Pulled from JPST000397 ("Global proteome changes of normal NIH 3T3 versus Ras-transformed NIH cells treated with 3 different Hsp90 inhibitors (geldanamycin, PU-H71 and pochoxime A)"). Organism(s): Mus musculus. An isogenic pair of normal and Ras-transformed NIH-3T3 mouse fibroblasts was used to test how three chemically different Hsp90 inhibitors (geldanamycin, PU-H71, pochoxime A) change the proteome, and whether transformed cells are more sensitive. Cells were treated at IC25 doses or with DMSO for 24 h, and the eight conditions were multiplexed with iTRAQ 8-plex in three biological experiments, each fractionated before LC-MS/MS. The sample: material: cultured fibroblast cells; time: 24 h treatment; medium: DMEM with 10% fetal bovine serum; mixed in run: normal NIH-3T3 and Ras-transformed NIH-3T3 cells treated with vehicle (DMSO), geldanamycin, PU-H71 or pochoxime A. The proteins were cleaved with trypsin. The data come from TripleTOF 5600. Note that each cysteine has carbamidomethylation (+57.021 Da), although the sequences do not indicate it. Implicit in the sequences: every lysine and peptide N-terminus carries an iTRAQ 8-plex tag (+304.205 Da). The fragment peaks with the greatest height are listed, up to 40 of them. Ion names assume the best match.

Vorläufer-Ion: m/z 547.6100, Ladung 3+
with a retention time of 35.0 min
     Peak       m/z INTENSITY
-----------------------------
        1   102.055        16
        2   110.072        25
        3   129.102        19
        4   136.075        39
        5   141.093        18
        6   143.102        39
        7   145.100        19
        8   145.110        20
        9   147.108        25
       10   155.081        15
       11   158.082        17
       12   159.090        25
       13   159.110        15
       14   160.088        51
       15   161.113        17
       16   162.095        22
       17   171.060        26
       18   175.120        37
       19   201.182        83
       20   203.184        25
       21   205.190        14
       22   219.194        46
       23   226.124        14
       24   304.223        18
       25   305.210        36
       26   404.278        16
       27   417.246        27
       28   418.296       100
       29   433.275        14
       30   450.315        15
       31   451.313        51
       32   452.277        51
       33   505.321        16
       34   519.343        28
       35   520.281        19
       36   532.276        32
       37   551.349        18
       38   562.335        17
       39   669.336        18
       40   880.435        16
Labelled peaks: 102.055 imm(E), 110.072 imm(H), 136.075 imm(Y), 175.120 y1, 417.246 y3, 452.277 b1, 532.276 y4, 669.336 y5
Candidates:
#1 FYEEVHDLER [very high]
Mass error: -4.1 ppm; Matched intensity: 22%; Cleavages seen: 5 of 9; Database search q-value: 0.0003; Observed mass: 1639.808 Da